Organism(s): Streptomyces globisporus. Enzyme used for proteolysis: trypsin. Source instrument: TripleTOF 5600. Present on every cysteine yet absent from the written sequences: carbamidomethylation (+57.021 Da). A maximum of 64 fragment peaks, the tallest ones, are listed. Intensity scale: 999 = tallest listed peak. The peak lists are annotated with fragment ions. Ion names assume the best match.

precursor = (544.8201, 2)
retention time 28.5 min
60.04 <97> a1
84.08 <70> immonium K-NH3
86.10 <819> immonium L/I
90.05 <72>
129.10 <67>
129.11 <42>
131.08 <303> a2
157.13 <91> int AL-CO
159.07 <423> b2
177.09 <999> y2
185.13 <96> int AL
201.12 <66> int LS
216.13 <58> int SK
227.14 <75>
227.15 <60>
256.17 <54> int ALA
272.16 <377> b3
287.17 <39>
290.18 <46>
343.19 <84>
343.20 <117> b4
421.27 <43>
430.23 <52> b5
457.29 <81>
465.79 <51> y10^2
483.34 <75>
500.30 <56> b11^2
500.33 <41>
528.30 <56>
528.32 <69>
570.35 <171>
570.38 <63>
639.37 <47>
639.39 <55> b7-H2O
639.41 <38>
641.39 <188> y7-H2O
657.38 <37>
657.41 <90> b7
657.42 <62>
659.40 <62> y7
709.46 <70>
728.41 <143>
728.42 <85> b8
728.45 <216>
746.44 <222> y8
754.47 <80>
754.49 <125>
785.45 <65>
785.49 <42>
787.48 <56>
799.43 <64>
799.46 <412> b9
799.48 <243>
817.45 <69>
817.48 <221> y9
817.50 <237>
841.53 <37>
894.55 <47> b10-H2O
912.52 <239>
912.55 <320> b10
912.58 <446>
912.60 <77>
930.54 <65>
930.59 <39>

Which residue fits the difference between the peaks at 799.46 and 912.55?
Peak-to-peak difference 113.09; matches leucine or isoleucine (L/I), residue mass 113.08.

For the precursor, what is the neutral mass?
The m/z less the proton mass (1.00728), all multiplied by 2, is 1087.626 Da.

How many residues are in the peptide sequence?
12 amino acid residues.

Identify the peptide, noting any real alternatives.
SALASKVAALSA, 0.99

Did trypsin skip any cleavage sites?
n = 1; after K6.

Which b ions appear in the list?
b2, b3, b4, b5, b7, b8, b9, b10 and b11.

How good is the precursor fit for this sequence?
Calculated m/z: 544.8191; error: +1.8 ppm.